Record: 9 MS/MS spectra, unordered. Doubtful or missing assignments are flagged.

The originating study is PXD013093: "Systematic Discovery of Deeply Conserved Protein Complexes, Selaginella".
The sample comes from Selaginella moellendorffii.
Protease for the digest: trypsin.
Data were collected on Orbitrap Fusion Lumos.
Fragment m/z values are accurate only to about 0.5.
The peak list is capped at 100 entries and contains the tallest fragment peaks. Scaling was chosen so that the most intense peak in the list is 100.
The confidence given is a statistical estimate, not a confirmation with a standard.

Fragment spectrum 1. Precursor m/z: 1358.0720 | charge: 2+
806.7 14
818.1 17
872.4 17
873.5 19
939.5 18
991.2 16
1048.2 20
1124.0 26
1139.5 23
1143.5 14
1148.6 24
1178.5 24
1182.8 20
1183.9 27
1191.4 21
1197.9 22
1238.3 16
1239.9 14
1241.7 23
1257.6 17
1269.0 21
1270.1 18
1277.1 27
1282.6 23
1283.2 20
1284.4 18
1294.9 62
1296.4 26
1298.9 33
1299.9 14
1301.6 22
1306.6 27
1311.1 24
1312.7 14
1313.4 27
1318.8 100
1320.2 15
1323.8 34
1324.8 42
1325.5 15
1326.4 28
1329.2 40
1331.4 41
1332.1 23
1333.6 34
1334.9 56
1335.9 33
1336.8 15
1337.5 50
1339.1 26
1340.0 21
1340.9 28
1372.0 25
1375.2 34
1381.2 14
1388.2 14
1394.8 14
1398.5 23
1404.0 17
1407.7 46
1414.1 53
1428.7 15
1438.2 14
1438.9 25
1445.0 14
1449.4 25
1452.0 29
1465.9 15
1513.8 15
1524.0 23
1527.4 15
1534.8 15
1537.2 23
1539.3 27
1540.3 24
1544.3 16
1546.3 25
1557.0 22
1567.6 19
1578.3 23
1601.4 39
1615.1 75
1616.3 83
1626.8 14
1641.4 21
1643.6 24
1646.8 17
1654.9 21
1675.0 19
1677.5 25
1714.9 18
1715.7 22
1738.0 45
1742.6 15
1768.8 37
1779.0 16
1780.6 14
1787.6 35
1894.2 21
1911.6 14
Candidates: none found

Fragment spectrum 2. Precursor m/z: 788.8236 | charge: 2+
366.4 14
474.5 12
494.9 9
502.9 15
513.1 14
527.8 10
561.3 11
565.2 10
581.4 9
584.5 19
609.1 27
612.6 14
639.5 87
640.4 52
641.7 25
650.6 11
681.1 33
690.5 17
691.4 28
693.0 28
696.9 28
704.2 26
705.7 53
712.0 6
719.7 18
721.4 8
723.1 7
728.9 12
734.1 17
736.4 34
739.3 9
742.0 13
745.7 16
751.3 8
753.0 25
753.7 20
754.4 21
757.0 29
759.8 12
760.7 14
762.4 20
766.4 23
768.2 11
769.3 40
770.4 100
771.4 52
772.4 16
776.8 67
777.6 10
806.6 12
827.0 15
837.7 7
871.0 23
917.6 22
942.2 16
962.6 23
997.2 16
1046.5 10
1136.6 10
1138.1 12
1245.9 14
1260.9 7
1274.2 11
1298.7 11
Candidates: unidentified

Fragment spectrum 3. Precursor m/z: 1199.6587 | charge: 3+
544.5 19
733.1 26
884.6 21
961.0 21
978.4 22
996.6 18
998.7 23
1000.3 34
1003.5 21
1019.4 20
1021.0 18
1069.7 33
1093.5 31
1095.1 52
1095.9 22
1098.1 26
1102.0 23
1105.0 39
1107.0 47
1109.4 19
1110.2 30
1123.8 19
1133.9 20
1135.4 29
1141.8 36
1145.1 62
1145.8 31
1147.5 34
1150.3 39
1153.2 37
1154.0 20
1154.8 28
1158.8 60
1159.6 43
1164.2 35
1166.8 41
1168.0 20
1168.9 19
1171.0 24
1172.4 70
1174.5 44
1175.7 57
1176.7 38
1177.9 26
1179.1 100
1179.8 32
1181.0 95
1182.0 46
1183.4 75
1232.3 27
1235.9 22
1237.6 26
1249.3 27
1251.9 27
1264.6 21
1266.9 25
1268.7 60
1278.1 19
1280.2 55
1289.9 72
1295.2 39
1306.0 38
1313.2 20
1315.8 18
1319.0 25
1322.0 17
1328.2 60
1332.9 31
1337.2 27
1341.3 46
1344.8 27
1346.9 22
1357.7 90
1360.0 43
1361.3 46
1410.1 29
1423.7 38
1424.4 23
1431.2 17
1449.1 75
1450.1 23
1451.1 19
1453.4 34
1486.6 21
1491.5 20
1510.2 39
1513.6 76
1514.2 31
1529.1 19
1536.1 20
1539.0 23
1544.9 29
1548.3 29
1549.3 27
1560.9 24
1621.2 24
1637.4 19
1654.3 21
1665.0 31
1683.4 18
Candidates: no confident match

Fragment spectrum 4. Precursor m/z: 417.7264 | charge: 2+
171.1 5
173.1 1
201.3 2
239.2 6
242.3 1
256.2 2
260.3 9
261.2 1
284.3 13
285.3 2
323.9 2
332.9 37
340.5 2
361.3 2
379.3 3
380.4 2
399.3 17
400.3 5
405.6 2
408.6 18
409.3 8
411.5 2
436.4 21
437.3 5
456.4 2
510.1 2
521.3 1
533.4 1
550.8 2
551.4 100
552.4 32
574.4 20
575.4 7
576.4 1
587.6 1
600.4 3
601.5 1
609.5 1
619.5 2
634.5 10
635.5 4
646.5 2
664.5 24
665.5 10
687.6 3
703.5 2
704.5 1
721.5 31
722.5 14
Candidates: no peptide assigned

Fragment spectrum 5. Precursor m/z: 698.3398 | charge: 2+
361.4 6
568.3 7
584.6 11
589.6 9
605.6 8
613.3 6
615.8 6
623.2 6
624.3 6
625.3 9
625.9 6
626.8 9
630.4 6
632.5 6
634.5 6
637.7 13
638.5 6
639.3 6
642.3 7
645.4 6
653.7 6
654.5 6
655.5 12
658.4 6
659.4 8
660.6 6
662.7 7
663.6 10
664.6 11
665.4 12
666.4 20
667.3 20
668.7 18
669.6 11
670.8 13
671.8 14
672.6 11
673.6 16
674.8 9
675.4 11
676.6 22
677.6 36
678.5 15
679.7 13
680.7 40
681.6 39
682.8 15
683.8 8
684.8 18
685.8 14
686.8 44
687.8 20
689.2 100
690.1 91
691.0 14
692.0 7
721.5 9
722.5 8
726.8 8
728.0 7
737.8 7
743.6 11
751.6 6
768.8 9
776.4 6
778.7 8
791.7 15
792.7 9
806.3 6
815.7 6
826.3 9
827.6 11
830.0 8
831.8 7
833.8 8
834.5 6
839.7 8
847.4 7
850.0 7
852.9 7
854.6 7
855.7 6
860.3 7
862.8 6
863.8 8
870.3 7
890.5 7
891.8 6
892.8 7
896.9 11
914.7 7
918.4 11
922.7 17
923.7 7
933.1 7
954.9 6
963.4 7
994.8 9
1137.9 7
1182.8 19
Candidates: unidentified

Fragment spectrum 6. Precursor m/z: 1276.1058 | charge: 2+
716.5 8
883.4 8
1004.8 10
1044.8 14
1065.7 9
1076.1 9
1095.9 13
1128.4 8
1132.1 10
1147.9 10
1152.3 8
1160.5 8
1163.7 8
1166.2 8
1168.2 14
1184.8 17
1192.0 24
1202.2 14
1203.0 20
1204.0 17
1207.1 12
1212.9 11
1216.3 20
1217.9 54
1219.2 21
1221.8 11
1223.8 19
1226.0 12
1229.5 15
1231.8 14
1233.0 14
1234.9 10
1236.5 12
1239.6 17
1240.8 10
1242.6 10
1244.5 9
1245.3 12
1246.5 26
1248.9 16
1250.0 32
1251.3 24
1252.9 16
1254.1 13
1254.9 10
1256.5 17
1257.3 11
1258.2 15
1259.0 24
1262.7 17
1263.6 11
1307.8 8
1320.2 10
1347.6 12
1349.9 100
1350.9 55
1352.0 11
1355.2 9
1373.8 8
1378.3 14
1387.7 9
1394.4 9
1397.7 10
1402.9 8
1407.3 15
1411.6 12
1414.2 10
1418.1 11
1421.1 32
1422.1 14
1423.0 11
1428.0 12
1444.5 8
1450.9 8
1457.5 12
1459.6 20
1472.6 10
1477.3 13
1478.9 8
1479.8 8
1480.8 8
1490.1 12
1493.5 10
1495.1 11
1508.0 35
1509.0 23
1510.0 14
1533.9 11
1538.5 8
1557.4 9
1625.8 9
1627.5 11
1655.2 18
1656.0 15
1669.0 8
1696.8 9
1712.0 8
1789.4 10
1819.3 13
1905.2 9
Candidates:
1) ILEQYSYFSAPTM(ox)LQGSEEDVK | very low, 35%
Fragment ions:
- y9, 1004.8
- b8, 1044.8
- b10-H2O, 1184.8
- b10, 1203.0
- b10 iso1, 1204.0
- y11-H2O, 1234.9
- y11, 1252.9
- y11 iso1, 1254.1
- y12, 1349.9
- y12 iso1, 1350.9
- y13-H2O, 1402.9
- y13, 1421.1
- y13 iso1, 1422.1
- y14, 1508.0
- y14 iso1, 1509.0
- y15, 1655.2
- y15 iso1, 1656.0
- y17, 1905.2

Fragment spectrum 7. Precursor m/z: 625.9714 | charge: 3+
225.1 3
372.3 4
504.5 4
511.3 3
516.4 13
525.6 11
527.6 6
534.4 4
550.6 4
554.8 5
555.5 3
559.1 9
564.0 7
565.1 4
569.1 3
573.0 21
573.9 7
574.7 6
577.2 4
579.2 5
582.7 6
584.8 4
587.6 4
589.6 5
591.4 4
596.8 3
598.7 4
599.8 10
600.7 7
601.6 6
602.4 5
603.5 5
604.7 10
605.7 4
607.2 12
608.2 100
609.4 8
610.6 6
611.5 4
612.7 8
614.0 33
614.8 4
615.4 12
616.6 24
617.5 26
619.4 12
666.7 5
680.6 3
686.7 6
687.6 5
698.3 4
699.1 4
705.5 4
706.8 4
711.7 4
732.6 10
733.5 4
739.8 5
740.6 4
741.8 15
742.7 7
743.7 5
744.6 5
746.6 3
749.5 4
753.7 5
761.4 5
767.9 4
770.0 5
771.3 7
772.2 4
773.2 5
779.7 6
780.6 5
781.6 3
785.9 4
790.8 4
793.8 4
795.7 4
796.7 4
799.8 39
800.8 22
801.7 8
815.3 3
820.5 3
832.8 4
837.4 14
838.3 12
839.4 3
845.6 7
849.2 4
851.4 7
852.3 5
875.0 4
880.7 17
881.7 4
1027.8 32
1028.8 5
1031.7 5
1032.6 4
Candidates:
1) RTQEEEEEILDDLTR | moderate, 65%
Fragment ions:
- b8^2, 516.4
- b9^2, 573.0
- y10-H2O^2 or y10-NH3^2, 608.2
- y5, 619.4
- y6, 732.6
- y6 iso1, 733.5

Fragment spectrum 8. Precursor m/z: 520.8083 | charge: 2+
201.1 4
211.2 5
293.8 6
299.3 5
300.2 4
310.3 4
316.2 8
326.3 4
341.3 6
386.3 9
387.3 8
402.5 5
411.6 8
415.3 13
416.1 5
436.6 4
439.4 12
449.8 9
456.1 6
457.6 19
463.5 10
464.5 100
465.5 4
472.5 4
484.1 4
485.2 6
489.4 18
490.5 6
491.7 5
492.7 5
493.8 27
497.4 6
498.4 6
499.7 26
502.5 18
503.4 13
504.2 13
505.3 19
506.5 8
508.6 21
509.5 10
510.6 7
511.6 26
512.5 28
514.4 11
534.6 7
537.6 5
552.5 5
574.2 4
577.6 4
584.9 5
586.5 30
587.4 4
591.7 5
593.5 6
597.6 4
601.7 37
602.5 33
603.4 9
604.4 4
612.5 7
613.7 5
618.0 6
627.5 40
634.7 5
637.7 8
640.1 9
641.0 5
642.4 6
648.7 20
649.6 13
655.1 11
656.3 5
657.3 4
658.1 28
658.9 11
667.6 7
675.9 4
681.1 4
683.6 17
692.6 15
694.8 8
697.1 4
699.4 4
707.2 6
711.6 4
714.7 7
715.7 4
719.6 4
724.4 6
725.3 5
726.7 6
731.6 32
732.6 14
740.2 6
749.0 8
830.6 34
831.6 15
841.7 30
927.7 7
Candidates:
1) LPVELSNLR | moderate, 70%
Fragment ions:
- b2, 211.2
- b3, 310.3
- y3, 402.5
- b4, 439.4
- y8^2, 464.5
- y4, 489.4
- y4 iso1, 490.5
- b5, 552.5
- y5, 602.5
- y5 iso1, 603.4
- y6, 731.6
- y6 iso1, 732.6
- y7, 830.6
- y7 iso1, 831.6
- y8, 927.7

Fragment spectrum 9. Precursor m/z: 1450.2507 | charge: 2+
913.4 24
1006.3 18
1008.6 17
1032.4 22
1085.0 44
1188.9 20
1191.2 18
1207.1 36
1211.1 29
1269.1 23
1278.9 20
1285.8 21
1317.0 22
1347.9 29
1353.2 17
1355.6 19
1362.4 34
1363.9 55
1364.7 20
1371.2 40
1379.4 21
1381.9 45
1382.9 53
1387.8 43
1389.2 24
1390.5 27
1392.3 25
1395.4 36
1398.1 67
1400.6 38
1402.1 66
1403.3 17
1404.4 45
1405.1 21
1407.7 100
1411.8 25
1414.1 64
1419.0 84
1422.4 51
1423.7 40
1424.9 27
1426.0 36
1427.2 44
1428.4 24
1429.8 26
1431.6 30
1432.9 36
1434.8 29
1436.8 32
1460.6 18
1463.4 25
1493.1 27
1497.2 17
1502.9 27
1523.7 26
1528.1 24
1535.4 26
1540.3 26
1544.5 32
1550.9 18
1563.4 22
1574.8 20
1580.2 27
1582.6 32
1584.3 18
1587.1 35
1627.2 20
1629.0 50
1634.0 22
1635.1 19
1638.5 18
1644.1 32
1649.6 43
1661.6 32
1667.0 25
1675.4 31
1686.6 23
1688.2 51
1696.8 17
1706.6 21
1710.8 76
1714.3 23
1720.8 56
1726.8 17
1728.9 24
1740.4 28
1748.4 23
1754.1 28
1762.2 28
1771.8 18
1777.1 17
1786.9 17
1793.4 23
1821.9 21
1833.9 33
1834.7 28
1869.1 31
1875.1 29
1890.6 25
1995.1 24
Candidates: unknown